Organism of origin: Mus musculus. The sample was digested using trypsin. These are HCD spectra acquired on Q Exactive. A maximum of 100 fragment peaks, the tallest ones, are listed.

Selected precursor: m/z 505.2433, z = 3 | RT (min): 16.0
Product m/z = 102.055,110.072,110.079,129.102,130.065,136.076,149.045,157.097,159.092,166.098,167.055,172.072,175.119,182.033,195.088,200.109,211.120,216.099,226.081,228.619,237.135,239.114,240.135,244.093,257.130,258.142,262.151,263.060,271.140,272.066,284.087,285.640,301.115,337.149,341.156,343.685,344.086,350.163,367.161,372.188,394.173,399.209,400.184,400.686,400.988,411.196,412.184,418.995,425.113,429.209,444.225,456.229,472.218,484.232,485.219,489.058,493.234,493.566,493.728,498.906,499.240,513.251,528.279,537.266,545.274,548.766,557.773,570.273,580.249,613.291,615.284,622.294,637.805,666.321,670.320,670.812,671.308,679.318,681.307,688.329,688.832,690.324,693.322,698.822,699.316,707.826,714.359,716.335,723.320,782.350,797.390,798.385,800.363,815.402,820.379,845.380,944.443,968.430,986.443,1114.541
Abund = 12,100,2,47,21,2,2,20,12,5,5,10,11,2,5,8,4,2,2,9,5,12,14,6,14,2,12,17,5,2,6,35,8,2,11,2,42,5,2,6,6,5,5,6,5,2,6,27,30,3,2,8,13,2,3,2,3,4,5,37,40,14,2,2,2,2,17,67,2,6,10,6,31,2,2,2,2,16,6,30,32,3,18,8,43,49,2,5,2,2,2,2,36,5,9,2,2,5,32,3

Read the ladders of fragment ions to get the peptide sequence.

For precursor m/z 505.2433 and charge 3+: neutral mass 1512.708 Da.

The y ions, taken from the C-terminus, build up from water plus a proton (19.018):
y1 175.119: +156.101 = R
y2 262.151: +87.032 = S
y3 399.209: +137.058 = H
y4 456.229: +57.020 = G
y5 513.251: +57.022 = G
y6 570.273: +57.022 = G
y7 699.316: +129.043 = E
y8 800.363: +101.047 = T
y9 986.443: +186.080 = W
y10 1114.541: +128.098 = K
Final y -> MH+: 399.17 = a stretch that the mass alone does not identify

Reading the b ions from the N-terminus, with a proton (1.007) as the start:
b 157.097: +156.090 = possibly R, or G + V
b 271.140: +114.043 = N
b 400.184: +129.044 = E
b 528.279: +128.095 = K
b 714.359: +186.080 = W
b 815.402: +101.043 = T
b 944.443: +129.041 = E

Result: {156.090}NEKWTEGGGHSR, incomplete where a mass is shown.

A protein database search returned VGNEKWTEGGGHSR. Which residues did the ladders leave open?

156.090 Da is VG, whose residues add up to 156.090.
Calculated mass 1512.707 Da; observed 1512.708 Da.

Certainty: secure, 99%
Matched peaks: 175.119 = y1 | 262.151 = y2 | 399.209 = y3 | 200.109 = y3++ | 456.229 = y4 | 228.619 = y4++ | 513.251 = y5 | 257.130 = y5++ | 570.273 = y6 | 285.640 = y6++ | 699.316 = y7 | 350.163 = y7++ | 800.363 = y8 | 400.686 = y8++ | 986.443 = y9 | 493.728 = y9++ | 1114.541 = y10 | 557.773 = y10++ | 622.294 = y11++ | 679.318 = y12++ | 707.826 = y13++ | 472.218 = y13+++ | 157.097 = b2 | 271.140 = b3 | 400.184 = b4 | 528.279 = b5 | 714.359 = b6 | 815.402 = b7 | 944.443 = b8 | 681.307 = y7-H2O | 341.156 = y7-H2O++ | 782.350 = y8-H2O | 968.430 = y9-H2O | 548.766 = y10-H2O++ | 613.291 = y11-H2O++ | 698.822 = y13-H2O++ | 797.390 = b7-H2O | 798.385 = b7-NH3 | 129.102 = a2 | 372.188 = a4 | 499.240 = precursor-H2O+++ | 172.072 = int(GN) | 195.088 = int(GH) | 216.099 = int(NE-CO) | 226.081 = int(NE-H2O) | 240.135 = int(EK-H2O) | 244.093 = int(NE) | 258.142 = int(EK) | 301.115 = int(GNE) | 429.209 = int(GNEK) | 444.225 = int(EKW) | 545.274 = int(EKWT) | 102.055 = E immonium | 110.072 = H immonium | 159.092 = W immonium